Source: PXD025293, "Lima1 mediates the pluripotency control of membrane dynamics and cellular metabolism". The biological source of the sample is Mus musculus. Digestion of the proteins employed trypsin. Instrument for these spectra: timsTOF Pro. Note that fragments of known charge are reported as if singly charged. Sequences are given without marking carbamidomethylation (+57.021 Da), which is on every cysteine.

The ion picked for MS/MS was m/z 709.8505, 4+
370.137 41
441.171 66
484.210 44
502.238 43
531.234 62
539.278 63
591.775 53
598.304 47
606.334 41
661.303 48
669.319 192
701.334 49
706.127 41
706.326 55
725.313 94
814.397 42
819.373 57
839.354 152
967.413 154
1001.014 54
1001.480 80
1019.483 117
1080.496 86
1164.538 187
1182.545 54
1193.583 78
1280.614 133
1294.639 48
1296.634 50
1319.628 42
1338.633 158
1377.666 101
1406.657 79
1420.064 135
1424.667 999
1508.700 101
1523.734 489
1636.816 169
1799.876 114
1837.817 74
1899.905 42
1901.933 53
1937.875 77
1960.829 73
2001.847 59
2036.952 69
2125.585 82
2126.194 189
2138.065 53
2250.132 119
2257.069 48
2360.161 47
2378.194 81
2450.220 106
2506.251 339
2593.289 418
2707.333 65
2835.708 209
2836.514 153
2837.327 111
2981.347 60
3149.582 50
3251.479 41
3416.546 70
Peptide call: ENSGAQLHVTYLVSGSLIQNGHSCHK - near certain
Mods: only the fixed ones | Theoretical neutral mass: 2835.3722 Da | Precursor mass error: +0.2 ppm | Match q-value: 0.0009 | Observed mass: 2835.373 Da
Matched peaks: 1424.667 [y13] | 1523.734 [y14] | 2593.289 [y24] | 2506.251 [y23] | 669.319 [y12++] | 1636.816 [y15] | 967.413 [y8] | 839.354 [y7] | 1280.614 [y11] | 2250.132 [y20] | 1019.483 [b10-H2O] | 1799.876 [y16] | 725.313 [y6] | 1080.496 [y9] | 2378.194 [y21] | 1406.657 [y13-H2O] | 1193.583 [y10] | 441.171 [b5-H2O] | 2707.333 [y25] | 531.234 [y4] | 819.373 [b8-H2O] | 1182.545 [b11-H2O] | 591.775 [b11-H2O++] | 484.210 [y8++] | 1319.628 [y12-H2O] | 370.137 [b4-H2O]